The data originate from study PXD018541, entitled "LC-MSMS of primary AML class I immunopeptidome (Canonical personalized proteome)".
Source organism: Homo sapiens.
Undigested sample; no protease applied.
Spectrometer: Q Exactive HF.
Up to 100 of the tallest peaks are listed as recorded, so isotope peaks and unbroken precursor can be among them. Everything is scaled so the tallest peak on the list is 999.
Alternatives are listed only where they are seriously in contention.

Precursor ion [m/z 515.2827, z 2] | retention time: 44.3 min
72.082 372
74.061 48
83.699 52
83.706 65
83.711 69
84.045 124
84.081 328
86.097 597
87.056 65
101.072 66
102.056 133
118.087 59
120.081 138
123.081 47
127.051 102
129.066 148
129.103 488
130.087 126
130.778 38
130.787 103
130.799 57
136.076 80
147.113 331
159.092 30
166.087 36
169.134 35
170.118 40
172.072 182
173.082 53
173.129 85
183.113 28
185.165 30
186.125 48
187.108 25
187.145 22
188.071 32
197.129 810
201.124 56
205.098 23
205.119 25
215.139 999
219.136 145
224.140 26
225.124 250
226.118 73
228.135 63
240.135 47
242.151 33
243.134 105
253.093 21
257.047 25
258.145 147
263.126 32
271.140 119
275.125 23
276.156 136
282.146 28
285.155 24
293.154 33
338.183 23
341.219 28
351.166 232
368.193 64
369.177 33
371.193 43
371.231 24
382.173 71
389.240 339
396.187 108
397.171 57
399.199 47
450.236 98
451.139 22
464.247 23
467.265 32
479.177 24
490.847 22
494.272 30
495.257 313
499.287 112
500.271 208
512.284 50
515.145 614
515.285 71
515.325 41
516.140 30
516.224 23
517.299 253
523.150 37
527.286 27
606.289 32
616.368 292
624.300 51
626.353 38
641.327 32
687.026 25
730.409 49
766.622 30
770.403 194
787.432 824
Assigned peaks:
- imm. V, 72.082
- imm. E-H2O, 84.045
- imm. K-NH3, 84.081
- imm. L/I, 86.097
- imm. N, 87.056
- imm. Q, 101.072
- a1, 102.056
- y1-H2O, 129.103
- y1-NH3, 130.087
- y1, 147.113
- internal GN, 172.072
- a2, 215.139
- b2-H2O, 225.124
- internal VQ, 228.135
- internal QL, 242.151
- b2, 243.134
- y2-H2O, 258.145
- internal GNV, 271.140
- y2, 276.156
- b3-H2O, 282.146
- internal IGN, 285.155
- internal VQL, 341.219
- internal QLE, 371.193
- y3-H2O, 371.231
- y3, 389.240
- b4-H2O, 396.187
- b4-NH3, 397.171
- internal GNVQ, 399.199
- b5-H2O, 495.257
- y4-H2O, 499.287
- y4-NH3, 500.271
- precursor²⁺, 515.285
- y4, 517.299
- y5, 616.368
- b6-NH3, 624.300
- b6, 641.327
- y6, 730.409
- y7-NH3, 770.403
- y7, 787.432
Hits:
#1 EIGNVQLEK [confident, 99%]
Elemental formula: C44H76N12O16
Monoisotopic mass: 1028.5502 Da
Matched intensity: 64%
Backbone bonds with an ion: 7 of 8
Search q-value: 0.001
From protein: Kinectin (KTN1, Q86UP2)
Taxon: Homo sapiens
Measured neutral mass: 1028.551 Da
Residues whose order the peaks leave open: E1-I2